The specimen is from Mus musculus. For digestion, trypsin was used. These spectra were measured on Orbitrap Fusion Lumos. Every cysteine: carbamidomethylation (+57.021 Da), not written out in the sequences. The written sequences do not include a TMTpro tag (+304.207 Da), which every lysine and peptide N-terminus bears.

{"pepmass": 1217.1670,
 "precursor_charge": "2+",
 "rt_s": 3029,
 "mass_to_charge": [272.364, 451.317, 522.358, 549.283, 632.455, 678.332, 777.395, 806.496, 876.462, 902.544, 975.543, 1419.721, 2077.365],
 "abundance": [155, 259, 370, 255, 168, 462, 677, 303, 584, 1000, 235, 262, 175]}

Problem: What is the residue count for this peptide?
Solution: Residue count: 16.

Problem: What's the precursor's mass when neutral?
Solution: Multiplying (m/z − 1.00728) by 2 gives a neutral mass of 2432.319 Da.

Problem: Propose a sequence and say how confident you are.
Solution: EDEVVVNDVDLPPWAK (99%)

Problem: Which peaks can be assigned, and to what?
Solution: 451.317 [y1+]; 522.358 [y2+]; 549.283 [b2+]; 678.332 [b3+]; 777.395 [b4+]; 876.462 [b5+]; 902.544 [y5+]; 975.543 [b6+]

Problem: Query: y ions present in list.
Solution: y1, y2 and y5.

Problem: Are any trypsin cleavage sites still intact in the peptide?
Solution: No, none.